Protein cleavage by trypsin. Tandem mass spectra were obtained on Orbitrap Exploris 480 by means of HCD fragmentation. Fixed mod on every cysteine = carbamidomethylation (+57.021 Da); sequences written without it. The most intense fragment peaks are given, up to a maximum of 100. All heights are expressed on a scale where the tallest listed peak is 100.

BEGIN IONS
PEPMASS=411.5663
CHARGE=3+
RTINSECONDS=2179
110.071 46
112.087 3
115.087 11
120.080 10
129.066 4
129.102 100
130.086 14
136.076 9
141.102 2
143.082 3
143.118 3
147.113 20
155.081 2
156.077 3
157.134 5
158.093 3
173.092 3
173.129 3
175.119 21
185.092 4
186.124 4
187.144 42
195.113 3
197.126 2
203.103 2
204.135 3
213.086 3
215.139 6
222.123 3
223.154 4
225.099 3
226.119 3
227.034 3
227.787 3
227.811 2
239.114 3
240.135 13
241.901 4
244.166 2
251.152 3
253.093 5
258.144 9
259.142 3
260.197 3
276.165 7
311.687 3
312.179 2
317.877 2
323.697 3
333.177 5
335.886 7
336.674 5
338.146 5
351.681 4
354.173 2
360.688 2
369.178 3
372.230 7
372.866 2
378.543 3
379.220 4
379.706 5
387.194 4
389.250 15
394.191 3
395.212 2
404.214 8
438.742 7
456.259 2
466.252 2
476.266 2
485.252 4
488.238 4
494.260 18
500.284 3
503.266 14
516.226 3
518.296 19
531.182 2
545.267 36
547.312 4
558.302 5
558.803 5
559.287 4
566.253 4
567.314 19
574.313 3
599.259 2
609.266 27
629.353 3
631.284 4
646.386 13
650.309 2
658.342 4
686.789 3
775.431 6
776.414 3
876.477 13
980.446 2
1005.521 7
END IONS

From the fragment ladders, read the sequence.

Neutral precursor mass: 1231.677 Da, from m/z 411.5663 at charge 3+.

Series: y; read from: C-terminus; start: water plus a proton (19.018):
y1 175.119: +156.101 = R
y2 276.165: +101.046 = T
y3 389.250: +113.085 = L/I
y4 518.296: +129.046 = E
y5 646.386: +128.090 = K
y6 775.431: +129.045 = E
y7 876.477: +101.046 = T
y8 1005.521: +129.044 = E
MH+ exceeds the last y ion by 227.16, corresponding to a gap consistent with K + V

These steps get as far as [227.16]ETEKELTR, leaving the gaps open. I and L are not distinguished.

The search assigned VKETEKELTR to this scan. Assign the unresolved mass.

- VK: calculated 227.163, observed 227.16
Whole peptide: calculated 1231.677 Da, measured 1231.677.

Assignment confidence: 99%
Peak labels: 175.119 y(1), 276.165 y(2), 389.250 y(3), 518.296 y(4), 646.386 y(5), 323.697 y(5)++, 775.431 y(6), 876.477 y(7), 438.742 y(7)++, 1005.521 y(8), 503.266 y(8)++, 567.314 y(9)++, 378.543 y(9)+++, 158.093 y(1)-NH3, 259.142 y(2)-NH3, 186.124 y(3)-H2O++, 500.284 y(4)-H2O, 379.706 y(6)-NH3++, 494.260 y(8)-H2O++, 558.302 y(9)-H2O++, 558.803 y(9)-NH3++, 488.238 int KETE, 112.087 immonium R-NH3